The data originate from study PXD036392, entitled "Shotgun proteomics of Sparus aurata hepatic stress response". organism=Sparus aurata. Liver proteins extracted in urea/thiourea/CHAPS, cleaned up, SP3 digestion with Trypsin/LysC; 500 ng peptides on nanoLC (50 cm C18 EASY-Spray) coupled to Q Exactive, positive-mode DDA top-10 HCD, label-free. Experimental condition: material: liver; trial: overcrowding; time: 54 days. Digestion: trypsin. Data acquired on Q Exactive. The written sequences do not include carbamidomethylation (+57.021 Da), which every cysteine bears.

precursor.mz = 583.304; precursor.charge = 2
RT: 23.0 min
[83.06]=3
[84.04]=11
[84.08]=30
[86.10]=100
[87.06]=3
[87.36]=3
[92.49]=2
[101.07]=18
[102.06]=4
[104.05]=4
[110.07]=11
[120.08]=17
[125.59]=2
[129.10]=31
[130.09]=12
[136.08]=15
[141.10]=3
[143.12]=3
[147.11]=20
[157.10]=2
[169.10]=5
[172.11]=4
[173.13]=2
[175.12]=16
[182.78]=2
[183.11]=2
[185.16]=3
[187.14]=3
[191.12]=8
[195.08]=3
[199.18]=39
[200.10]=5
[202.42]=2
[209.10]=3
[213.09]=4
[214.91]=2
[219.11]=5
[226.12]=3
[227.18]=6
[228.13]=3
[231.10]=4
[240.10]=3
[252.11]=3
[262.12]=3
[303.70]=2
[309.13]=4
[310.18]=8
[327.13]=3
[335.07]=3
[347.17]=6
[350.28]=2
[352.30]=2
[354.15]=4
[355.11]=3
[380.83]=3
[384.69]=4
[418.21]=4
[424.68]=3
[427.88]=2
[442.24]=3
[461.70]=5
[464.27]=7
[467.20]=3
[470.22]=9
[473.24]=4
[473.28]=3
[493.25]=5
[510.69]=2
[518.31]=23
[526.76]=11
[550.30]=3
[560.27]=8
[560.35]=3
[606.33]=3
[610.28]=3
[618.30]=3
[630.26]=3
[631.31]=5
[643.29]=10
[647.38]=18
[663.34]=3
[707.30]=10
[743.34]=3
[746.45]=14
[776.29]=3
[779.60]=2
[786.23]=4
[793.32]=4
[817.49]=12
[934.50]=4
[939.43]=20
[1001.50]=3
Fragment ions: 147.11 is y1 +K | 310.18 is y2 +Y | 473.24 is y3 +Y | 560.27 is y4 +S | 631.31 is y5 +A | 384.69 is y6^2 +H | 939.43 is y8 +GN | 470.22 is y8^2 | 526.76 is y9^2 +I | 227.18 is b2 +II | 606.33 is b6 | 129.10 is y1-18 | 130.09 is y1-17 | 461.70 is y8-17^2 | 199.18 is a2 | 209.10 is internal HA | 252.11 is internal NH | 309.13 is internal GNH | 84.08 is immonium K-17 | 86.10 is immonium L/I | 87.06 is immonium N | 110.07 is immonium H | 136.08 is immonium Y
Proposed peptides:
1) IIGNHASYYK: almost certain
Monoisotopic mass: 1164.5928 Da; Protein match: 26S proteasome non-ATPase regulatory subunit 13 (PSMD13, A0A671WTY6); Residues: 167-176; Protein's organism: Sparus aurata; Precursor neutral mass: 1164.593 Da